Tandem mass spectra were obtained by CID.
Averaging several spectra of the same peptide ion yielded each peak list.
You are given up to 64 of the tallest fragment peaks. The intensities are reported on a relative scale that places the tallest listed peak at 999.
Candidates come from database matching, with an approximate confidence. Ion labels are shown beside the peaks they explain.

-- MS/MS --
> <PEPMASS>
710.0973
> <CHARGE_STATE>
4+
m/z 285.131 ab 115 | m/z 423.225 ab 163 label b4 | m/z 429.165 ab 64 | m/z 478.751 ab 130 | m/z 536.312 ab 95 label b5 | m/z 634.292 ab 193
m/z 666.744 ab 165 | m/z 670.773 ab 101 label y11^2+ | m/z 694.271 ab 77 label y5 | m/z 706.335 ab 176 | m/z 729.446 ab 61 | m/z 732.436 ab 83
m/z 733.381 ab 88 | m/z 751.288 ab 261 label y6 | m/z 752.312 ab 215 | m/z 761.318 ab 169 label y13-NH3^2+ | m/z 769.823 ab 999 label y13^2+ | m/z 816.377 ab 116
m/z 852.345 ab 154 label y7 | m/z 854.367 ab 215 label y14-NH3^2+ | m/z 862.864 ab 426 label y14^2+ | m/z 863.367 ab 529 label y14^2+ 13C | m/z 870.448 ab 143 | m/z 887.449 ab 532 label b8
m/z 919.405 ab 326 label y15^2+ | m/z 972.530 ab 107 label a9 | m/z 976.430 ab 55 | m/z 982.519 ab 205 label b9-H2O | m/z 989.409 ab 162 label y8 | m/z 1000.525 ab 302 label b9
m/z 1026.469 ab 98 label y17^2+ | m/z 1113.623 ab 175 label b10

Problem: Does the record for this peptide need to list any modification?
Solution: Yes, specifically carbamidomethylation on C22.

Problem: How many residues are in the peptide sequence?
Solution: Peptide length = 24 residues.

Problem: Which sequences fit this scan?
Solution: LHTAISYTILWPTHDVHTGEEC(cam)TR
Estimated probability: 99%

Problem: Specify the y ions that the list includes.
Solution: y5, y6, y7, y8, y11, y13, y14, y15 and y17.